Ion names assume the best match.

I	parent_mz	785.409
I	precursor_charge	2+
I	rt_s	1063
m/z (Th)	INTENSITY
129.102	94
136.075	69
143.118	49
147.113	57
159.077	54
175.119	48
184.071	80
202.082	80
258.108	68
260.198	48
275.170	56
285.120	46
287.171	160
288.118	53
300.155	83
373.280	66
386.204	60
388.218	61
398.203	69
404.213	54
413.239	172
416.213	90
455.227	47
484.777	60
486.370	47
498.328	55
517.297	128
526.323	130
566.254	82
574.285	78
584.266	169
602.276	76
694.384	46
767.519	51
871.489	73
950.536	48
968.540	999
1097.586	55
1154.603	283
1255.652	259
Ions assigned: y1-H2O at 129.102 | y1 at 147.113 | internal TG at 159.077 | b3-H2O at 184.071 | b3 at 202.082 | internal EQ at 258.108 | y2 at 275.170 | internal TGE at 288.118 | y3-H2O at 386.204 | a5 at 388.218 | b5-H2O at 398.203 | y3 at 404.213 | internal GLLE at 413.239 | b5 at 416.213 | b6-H2O at 455.227 | y9(2+) at 484.777 | y4 at 517.297 | a7 at 574.285 | b7-H2O at 584.266 | b7 at 602.276 | y8 at 871.489 | y9-H2O at 950.536 | y9 at 968.540 | y10 at 1097.586 | y11 at 1154.603 | y12 at 1255.652
First choice: GSGLTGEPSPGLLEQK
Assignment confidence: 99%
Close rivals: none in contention
Modifications: none
Formula: C67H112N18O25
Monoisotopic mass: 1568.8046 Da
Explained intensity: 77%
Backbone bonds with an ion: 10 of 15
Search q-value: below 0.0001
Precursor neutral mass: 1568.803 Da

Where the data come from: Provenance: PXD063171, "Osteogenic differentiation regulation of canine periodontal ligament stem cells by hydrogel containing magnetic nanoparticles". The sample originates from Canis lupus lupus. Sample conditions: material: periodontal ligament stem cells. Digestion enzyme: trypsin. The instrument was Q Exactive.